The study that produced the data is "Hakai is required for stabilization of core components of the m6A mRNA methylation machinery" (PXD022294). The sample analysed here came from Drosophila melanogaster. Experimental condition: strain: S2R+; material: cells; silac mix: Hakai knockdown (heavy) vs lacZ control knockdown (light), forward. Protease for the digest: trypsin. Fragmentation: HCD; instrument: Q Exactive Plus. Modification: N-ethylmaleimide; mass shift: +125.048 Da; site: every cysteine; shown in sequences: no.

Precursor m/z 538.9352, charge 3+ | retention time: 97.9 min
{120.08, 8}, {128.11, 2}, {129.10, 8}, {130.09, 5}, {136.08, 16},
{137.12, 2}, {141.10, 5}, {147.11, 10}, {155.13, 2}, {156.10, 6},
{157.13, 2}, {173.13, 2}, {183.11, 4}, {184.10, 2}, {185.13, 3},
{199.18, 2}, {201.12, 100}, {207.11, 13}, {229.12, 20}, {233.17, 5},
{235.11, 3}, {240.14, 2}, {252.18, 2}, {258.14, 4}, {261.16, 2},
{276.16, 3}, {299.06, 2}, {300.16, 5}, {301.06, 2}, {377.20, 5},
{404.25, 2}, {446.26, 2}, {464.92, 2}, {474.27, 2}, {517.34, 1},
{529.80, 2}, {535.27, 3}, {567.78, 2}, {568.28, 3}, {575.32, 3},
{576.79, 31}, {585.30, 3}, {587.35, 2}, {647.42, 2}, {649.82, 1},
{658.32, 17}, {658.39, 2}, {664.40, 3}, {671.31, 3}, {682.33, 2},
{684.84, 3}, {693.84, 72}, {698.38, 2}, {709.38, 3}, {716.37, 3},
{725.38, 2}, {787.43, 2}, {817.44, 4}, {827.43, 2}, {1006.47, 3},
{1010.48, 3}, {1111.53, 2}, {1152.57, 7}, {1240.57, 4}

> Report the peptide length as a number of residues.
The peptide has 13 residues.

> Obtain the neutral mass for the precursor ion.
1613.784 Da, the result of (m/z minus 1.00728) times 3.

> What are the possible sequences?
DIAYPLRDYMTEK
P(correct): 99%

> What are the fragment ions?
y1-H2O+ (129.10); y1-NH3+ (130.09); Imm-Y (136.08); y1+ (147.11); internal IA-CO (157.13); internal IA (185.13); a2+ (201.12); internal AY-CO (207.11); b2+ (229.12); internal AY (235.11); y2-H2O+ (258.14); y2+ (276.16); b3+ (300.16); y3+ (377.20); y9-H2O++ (567.78); y9-NH3++ (568.28); y9++ (576.79); y10++ (658.32); y5+ (671.31); y11-H2O++ (684.84); y11++ (693.84); y9+ (1152.57)

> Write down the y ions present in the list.
y1, y2, y3, y5, y9, y10 and y11.

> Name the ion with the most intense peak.
The peak at m/z 201.12 is the ion a2+, which here means the first 2 residues (DI), charge 1+, minus CO.

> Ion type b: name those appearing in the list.
b2 and b3.

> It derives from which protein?
Failed axon connections (fax, Q95RI5), residues 319 to 331; it is shared, with other genes numbering 1.